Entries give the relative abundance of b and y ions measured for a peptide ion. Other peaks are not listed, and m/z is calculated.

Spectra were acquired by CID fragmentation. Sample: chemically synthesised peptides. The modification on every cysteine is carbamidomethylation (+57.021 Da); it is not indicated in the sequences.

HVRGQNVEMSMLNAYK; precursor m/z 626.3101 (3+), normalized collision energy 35
225.6322 2 b4 2+
237.1346 5 b2
289.6615 5 b5 2+
310.1761 8 y2
346.6830 32 b6 2+
381.2133 8 y3
393.2357 3 b3
396.2172 65 b7 2+
413.7100 3 y7 2+
450.2572 3 b4
460.7385 100 b8 2+
479.2303 6 y8 2+
495.2562 16 y4
526.2587 49 b9 2+
543.7515 3 y9 2+
569.7747 22 b10 2+
578.3157 8 b5
608.3402 63 y5
635.2950 11 b11 2+
691.8370 14 b12 2+
692.3587 27 b6
714.3365 2 y12 2+
739.3807 22 y6
742.8472 2 y13 2+
748.8585 13 b13 2+
784.3770 43 b14 2+
791.4271 16 b7
820.8978 30 y14 2+
826.4128 63 y7
865.9087 25 b15 2+
870.4320 29 y15 2+
920.4697 14 b8
957.4532 54 y8
1051.5101 5 b9
1086.4958 40 y9
1185.5642 3 y10

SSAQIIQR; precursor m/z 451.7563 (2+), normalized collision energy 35
175.1190 45 y1
246.1084 7 b3
303.1775 46 y2
329.2057 8 y5 2+
364.7243 63 y6 2+
374.1670 28 b4
408.2403 10 y7 2+
416.2616 100 y3
487.2511 41 b5
529.3456 58 y4
600.3351 25 b6
657.4042 36 y5
728.4413 57 y6

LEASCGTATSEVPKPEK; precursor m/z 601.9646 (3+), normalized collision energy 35
243.1339 10 b2
314.1711 2 b3
373.2082 2 y3
401.2031 2 b4
457.2531 1 y8 2+
501.3031 1 y4
543.2955 2 y10 2+
561.2337 2 b5
593.8193 7 y11 2+
622.3301 6 y12 2+
697.4243 1 y6
702.3454 16 y13 2+
745.8614 21 y14 2+
781.3799 100 y15 2+
829.3905 1 b16 2+
845.9012 4 y16 2+

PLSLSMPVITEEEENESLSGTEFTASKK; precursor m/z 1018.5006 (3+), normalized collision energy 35
411.2602 2 b4
498.2922 3 b5
629.3327 3 b6
681.3930 2 y6
810.4356 1 y7
814.3941 2 y15 2+
825.4539 1 b8
911.4833 1 y8
938.5380 3 b9
943.4367 4 y17 2+
968.5048 4 y9
1007.9580 2 y18 2+
1055.5367 4 y10
1058.4818 6 y19 2+
1115.0239 4 y20 2+
1164.5581 3 y21 2+
1168.6282 2 b11
1213.0845 100 y22 2+
1255.6528 4 y12
1278.6047 25 y23 2+
1322.1207 43 y24 2+
1378.6627 12 y25 2+
1384.6954 1 y13
1422.1788 66 y26 2+
1478.7208 4 y27 2+

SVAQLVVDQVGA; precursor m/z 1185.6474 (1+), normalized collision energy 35
499.2875 1 b5
588.2988 1 y6
598.3559 5 b6
687.3672 1 y7
697.4243 7 b7
800.4512 1 y8
812.4512 5 b8
928.5098 2 y9
940.5098 24 b9
999.5469 2 y10
1039.5782 100 b10
1096.5997 15 b11

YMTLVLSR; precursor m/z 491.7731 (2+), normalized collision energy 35
175.1190 7 y1
262.1510 12 y2
295.1111 26 b2
344.7213 2 y6 2+
375.2350 25 y3
396.1588 16 b3
474.3035 63 y4
509.2428 5 b4
587.3875 49 y5
608.3112 12 b5
688.4352 100 y6
721.3953 14 b6
808.4274 4 b7
819.4757 4 y7

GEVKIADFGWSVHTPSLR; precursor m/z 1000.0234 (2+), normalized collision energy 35
414.2347 2 b4
472.2878 36 y4
527.3188 21 b5
541.7907 1 y9 2+
552.2797 1 b10 2+
570.3015 2 y10 2+
573.3355 22 y5
595.7957 2 b11 2+
598.3559 10 b6
643.8356 3 y11 2+
645.3299 1 b12 2+
701.3491 2 y12 2+
710.3944 37 y6
713.3828 43 b7
736.8677 2 y13 2+
764.3832 2 b14 2+
793.4097 6 y14 2+
809.4628 16 y7
812.9095 3 b15 2+
856.4255 3 b16 2+
857.4572 27 y15 2+
860.4512 16 b8
896.4948 39 y8
906.9914 44 y16 2+
917.4727 12 b9
971.5127 24 y17 2+
1082.5741 19 y9
1103.5520 18 b10
1139.5956 41 y10
1190.5841 9 b11
1286.6641 100 y11
1289.6525 14 b12
1401.6909 31 y12
1426.7114 33 b13
1472.7281 53 y13
1527.7590 51 b14
1585.8121 21 y14
1713.9071 1 y15
1824.9279 8 b17

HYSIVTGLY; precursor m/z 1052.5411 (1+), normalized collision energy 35
301.1295 3 b2
352.1867 2 y3
388.1616 3 b3
453.2344 2 y4
501.2456 7 b4
552.3028 2 y5
600.3140 17 b5
665.3868 4 y6
701.3617 9 b6
752.4189 4 y7
758.3832 18 b7
871.4672 100 b8
915.4822 1 y8